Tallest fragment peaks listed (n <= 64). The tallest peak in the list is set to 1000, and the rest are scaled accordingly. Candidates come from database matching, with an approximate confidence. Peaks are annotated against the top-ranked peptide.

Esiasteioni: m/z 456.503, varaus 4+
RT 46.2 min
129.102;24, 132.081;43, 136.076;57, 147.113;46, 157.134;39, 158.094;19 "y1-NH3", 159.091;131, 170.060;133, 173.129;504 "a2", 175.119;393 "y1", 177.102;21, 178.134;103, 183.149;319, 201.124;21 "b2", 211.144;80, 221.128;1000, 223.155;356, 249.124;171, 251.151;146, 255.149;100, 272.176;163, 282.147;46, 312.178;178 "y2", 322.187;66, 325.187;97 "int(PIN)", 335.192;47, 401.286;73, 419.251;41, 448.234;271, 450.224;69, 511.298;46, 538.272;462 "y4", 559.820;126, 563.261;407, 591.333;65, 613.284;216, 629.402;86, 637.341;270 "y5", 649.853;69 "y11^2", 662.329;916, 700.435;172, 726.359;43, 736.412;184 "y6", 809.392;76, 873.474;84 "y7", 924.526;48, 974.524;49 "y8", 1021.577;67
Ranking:
#1 SIPINPVQTHVVPEHR, almost certain, 99%
Elemental formula: C81H131N25O23 | Matched intensity: 29% | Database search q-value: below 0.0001

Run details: This one is from Arabidopsis thaliana. Conditions of this sample: strain: Col-0; material: roots; treatment: naphthyl acetic acid; dose: 5 µM; time: 3 days after treatment (17 days growth); medium: 0.3x Murashige and Skoog, 1% sucrose, liquid; extract: anti-GFP co-immunoprecipitation of crosslinked microsomes. Peptides were generated by digestion with trypsin. Spectra from Q Exactive.